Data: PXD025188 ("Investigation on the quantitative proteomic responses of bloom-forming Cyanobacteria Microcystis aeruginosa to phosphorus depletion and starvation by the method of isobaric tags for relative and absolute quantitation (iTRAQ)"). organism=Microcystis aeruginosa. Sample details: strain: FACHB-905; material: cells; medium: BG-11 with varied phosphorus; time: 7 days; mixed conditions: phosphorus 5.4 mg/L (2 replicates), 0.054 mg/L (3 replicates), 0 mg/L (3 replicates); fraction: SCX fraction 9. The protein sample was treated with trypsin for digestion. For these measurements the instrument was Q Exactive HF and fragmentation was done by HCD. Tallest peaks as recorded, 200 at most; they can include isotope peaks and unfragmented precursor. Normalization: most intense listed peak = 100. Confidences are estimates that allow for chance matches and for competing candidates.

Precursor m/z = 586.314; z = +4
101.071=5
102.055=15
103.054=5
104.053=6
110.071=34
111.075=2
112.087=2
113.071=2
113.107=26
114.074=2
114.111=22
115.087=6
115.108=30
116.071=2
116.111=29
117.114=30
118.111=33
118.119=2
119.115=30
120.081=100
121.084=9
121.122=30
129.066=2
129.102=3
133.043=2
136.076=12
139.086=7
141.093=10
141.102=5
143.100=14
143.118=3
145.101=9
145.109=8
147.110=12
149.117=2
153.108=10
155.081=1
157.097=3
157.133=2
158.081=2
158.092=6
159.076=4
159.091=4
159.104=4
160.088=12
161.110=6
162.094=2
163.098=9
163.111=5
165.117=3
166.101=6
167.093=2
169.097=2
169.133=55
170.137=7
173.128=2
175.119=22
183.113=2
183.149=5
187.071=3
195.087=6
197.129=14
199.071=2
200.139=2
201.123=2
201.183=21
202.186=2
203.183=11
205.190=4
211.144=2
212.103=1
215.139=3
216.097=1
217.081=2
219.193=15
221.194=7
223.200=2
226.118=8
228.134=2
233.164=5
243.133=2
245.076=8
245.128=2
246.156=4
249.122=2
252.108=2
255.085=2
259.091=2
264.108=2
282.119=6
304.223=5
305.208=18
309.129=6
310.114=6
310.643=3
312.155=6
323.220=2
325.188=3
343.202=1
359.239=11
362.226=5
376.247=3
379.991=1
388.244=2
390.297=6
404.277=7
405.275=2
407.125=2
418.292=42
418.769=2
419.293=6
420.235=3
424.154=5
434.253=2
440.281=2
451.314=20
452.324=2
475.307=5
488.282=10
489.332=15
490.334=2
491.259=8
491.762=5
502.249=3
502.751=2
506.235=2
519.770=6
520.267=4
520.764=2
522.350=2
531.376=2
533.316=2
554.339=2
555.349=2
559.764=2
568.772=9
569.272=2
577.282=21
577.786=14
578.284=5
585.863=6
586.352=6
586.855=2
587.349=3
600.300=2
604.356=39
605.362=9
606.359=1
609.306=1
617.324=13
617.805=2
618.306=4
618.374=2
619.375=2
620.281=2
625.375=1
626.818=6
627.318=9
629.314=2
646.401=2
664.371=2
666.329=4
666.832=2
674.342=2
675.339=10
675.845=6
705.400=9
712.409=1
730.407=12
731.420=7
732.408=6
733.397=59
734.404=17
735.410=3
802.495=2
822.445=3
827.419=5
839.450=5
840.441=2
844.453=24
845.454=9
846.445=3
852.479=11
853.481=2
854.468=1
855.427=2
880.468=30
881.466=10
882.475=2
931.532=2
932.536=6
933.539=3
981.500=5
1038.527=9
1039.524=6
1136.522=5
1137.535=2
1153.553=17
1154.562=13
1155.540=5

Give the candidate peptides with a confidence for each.
1. (+304.21)-LADEFIPVN(+0.98)GHNLEELAR - very strong

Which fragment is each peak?
175.119	y1
246.156	y2
359.239	y3
488.282	y4
617.324	y5
730.407	y6
844.453	y7
981.500	y8
491.259	y8++
1038.527	y9
519.770	y9++
1153.553	y10
577.282	y10++
626.818	y11++
675.339	y12++
418.292	b1
489.332	b2
604.356	b3
733.397	b4
880.468	b5
158.092	y1-NH3
600.300	y5-NH3
712.409	y6-H2O
827.419	y7-NH3
1136.522	y10-NH3
568.772	y10-NH3++
617.805	y11-H2O++
618.306	y11-NH3++
666.329	y12-H2O++
390.297	a1
852.479	a5
159.076	int(AD-CO)
167.093	int(GH-CO)
169.133	int(PV-CO)
183.149	int(IP-CO)
187.071	int(AD)
195.087	int(GH)
197.129	int(PV)
200.139	int(NL-CO)
211.144	int(IP)
215.139	int(LE-CO)
217.081	int(DE-CO)
228.134	int(NL)
243.133	int(LE)
245.076	int(DE)
252.108	int(HN)
259.091	int(EE)
309.129	int(GHN)
310.114	int(N(+0.98)GH)
312.155	int(PVN(+0.98))
424.154	int(N(+0.98)GHN)
506.235	int(PVN(+0.98)GH)
620.281	int(PVN(+0.98)GHN)
102.055	Imm-E
110.071	Imm-H
112.087	Imm-R-NH3
113.107	reporter
114.111	reporter
115.108	reporter
116.111	reporter
117.114	reporter
118.111	reporter
118.119	reporter
119.115	reporter
121.122	reporter
111.075	Imm-H iso1
170.137	int(PV-CO) iso1
419.293	b1 iso1
490.334	b2 iso1
491.762	y8++ iso1
520.267	y9++ iso1
520.764	y9++ iso2
569.272	y10-NH3++ iso1
577.786	y10++ iso1
578.284	y10++ iso2
605.362	b3 iso1
627.318	y11++ iso1
666.832	y12-H2O++ iso1
675.845	y12++ iso1
734.404	b4 iso1
735.410	b4 iso2
845.454	y7 iso1
853.481	a5 iso1
881.466	b5 iso1
882.475	b5 iso2
1039.524	y9 iso1
1137.535	y10-NH3 iso1
1154.562	y10 iso1

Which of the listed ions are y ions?
y1, y2, y3, y4, y5, y6, y7, y8, y9, y10, y11 and y12.